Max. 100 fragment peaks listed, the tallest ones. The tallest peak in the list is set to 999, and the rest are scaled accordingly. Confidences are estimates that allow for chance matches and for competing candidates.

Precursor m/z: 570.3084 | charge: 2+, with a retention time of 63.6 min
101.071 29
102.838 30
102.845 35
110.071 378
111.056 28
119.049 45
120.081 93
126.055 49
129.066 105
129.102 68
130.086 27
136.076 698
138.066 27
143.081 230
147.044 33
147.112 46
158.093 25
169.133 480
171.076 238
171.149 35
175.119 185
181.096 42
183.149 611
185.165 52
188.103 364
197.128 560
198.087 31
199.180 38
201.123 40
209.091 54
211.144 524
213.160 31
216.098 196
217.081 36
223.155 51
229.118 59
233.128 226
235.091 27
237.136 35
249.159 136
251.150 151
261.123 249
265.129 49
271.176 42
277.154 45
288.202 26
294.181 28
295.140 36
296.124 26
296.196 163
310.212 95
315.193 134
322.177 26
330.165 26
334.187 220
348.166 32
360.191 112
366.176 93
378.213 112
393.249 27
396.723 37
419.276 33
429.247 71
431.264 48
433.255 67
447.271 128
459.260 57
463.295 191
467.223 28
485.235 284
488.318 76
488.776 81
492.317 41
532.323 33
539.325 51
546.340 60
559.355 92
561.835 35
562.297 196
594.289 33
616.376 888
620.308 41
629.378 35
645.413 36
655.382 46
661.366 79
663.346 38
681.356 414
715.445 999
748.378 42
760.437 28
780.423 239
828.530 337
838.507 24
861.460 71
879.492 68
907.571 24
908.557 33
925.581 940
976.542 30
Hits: {"YPVVPVHLDT": "almost certain"}
Molecular formula: C54H82N12O15
Cleavages seen: 7 of 9
From protein: Eosinophil cationic protein (RNASE3, P12724)
Specificity: one end was not made by the enzyme
Order not fixed by the main ion series: P5-V6, D9-T10
Interpreted peaks: 235.091 is y2, 485.235 is y4, 681.356 is y6, 780.423 is y7, 879.492 is y8, 976.542 is y9, 488.776 is y9(2+), 261.123 is b2, 360.191 is b3, 459.260 is b4, 655.382 is b6, 396.723 is b7(2+), 217.081 is y2-H2O, 330.165 is y3-H2O, 467.223 is y4-H2O, 663.346 is y6-H2O, 233.128 is a2, 431.264 is a4, 296.196 is internal PVV, 334.187 is internal PVH, 366.176 is internal HLD, 393.249 is internal PVVP, 433.255 is internal VPVH, 447.271 is internal PVHL, 492.317 is internal PVVPV, 562.297 is internal PVHLD, 629.378 is internal PVVPVH, 110.071 is imm(H), 136.076 is imm(Y)

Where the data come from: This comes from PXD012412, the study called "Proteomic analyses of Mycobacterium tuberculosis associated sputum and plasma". Species in the dataset: Mycobacterium tuberculosis and Homo sapiens. Conditions of this sample: extract: FASP tryptic digest. Enzyme: trypsin. MS/MS on Q Exactive, fragmentation by HCD.